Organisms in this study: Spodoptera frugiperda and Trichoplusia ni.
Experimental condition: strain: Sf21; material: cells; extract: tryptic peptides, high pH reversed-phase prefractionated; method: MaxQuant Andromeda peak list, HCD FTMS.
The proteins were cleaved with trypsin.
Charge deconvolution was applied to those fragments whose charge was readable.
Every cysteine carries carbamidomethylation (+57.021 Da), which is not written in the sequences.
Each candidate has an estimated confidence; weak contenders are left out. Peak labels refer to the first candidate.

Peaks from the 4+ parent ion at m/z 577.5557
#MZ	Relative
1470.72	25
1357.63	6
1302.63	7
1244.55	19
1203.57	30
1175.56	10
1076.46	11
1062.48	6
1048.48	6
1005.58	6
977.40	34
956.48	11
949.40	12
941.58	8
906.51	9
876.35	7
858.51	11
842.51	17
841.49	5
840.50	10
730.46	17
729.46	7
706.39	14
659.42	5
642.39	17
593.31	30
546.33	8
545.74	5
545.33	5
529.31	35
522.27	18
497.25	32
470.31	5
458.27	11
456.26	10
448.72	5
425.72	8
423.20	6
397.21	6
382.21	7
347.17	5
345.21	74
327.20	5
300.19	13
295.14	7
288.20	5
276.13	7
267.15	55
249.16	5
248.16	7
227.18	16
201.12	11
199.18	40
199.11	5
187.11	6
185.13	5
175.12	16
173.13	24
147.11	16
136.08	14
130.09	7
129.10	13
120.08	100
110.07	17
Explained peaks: {"y1": 175.12, "y2": 288.20, "y4": 522.27, "y5": 593.31, "y6": 706.39, "y8": 906.51, "y9": 1005.58, "b2": 227.18, "b10": 1203.57, "b11": 1302.63, "y4-CH4SO": 458.27, "y5-CH4SO": 529.31, "y6-CH4SO": 642.39, "y8-CH4SO": 842.51, "y9-CH4SO": 941.58, "b13-H2O": 1470.72, "a2": 199.18, "int VSI": 300.19, "imm(H)": 110.07}
Possible sequences:
1. ILTVDEHEEHVVSIIASM[+15.9949]LR (confidence 0.90)
Mods: oxidation on M18; Chemical formula: C100H167N27O33S; Calculated monoisotopic mass: 2306.1940 Da; Precursor mass error: -0.1 ppm; Matched intensity: 34%; Backbone bonds with an ion: 9 of 19; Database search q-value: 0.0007; Precursor neutral mass: 2306.194 Da